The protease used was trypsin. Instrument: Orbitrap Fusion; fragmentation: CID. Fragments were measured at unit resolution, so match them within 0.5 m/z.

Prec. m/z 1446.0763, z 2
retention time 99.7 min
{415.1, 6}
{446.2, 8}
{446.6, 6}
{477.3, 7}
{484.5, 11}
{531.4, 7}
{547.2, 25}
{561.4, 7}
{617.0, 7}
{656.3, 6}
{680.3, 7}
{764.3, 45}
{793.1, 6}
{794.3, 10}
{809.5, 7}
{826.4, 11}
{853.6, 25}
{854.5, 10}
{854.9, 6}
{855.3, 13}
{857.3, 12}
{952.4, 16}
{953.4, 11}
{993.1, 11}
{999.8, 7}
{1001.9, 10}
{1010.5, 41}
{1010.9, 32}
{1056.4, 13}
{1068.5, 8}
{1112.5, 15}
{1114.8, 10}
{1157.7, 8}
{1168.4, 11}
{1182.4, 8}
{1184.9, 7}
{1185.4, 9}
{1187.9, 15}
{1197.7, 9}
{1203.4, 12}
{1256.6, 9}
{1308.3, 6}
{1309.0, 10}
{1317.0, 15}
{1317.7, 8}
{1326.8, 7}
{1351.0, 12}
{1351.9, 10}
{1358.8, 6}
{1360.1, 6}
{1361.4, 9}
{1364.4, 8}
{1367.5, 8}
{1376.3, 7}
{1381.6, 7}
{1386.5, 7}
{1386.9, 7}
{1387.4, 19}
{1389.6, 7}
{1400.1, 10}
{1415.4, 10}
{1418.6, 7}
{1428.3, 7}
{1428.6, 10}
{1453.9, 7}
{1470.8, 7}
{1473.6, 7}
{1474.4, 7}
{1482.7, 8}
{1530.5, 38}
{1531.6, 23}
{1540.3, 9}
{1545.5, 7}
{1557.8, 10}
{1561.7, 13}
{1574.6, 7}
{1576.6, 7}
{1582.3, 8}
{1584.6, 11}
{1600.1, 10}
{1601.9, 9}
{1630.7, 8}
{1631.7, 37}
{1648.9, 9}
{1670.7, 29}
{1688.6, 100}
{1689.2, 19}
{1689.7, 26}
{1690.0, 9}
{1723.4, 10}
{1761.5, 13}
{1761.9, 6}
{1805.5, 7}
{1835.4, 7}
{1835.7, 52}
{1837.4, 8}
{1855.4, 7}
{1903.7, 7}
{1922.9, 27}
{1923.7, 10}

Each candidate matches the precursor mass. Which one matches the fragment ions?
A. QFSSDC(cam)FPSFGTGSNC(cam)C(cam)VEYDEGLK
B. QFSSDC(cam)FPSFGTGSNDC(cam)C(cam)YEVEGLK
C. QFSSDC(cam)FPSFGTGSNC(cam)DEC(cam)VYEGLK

Choose A, QFSSDC(cam)FPSFGTGSNC(cam)C(cam)VEYDEGLK. b and y ions matched in the spectrum: 19 for A, 16 for B and 16 for C.

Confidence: 0.99
Marked peaks: [(446.2, "y4"), (547.2, "b5-H2O"), (561.4, "y5"), (855.3, "b7-NH3"), (952.4, "y8"), (953.4, "y8 isotope"), (1010.5, "y18++"), (1056.4, "b9"), (1112.5, "y9"), (1185.4, "b10-H2O"), (1203.4, "b10"), (1309.0, "y23++"), (1386.5, "y11"), (1418.6, "b13"), (1473.6, "y12"), (1530.5, "y13"), (1531.6, "y13 isotope"), (1631.7, "y14"), (1670.7, "y15-H2O"), (1688.6, "y15"), (1835.7, "y16"), (1922.9, "y17")]